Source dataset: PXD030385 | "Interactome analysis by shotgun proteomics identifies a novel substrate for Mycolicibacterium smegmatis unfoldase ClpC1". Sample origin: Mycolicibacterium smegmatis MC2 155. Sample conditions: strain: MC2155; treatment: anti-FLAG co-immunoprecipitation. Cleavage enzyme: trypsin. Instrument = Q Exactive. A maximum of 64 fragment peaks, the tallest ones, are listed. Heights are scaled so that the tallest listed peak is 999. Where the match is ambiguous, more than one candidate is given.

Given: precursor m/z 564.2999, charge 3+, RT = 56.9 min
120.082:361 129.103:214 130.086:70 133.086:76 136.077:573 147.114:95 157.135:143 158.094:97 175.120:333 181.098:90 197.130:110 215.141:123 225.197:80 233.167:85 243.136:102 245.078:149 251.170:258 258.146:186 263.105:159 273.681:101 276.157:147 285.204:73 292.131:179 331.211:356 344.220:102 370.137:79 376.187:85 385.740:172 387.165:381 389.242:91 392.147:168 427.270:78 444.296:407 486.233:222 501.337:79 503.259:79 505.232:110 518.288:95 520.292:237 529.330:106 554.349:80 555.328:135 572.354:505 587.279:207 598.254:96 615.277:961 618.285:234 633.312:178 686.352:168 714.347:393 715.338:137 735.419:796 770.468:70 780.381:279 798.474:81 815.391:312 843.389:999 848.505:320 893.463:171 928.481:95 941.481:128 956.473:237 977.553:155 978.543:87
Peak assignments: 175.12 is y1 +R | 331.21 is y3 +GV | 444.30 is y4 +I | 572.35 is y5 +Q | 735.42 is y6 +Y | 848.51 is y7 +I | 977.55 is y8 +E | 387.17 is b3 +RDD | 486.23 is b4 +V | 615.28 is b5 +E | 714.35 is b6 +V | 843.39 is b7 +E | 956.47 is b8 +I | 158.09 is y1-NH3 | 427.27 is y4-NH3 | 555.33 is y5-NH3 | 370.14 is b3-NH3 | 598.25 is b5-NH3 | 587.28 is a5 | 686.35 is a6 | 815.39 is a7 | 928.48 is a8 | 215.14 is int(EI-CO) | 243.14 is int(EI) | 292.13 is int(YQ) | 136.08 is imm Y
Best candidate: RDDVEVEIYQIGVR
Conf.: confident
Alternative assignments: none in contention
Mods: none
Formula: C73H119N21O25
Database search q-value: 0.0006
Residues whose order the peaks leave open: R1-D3, G12-V13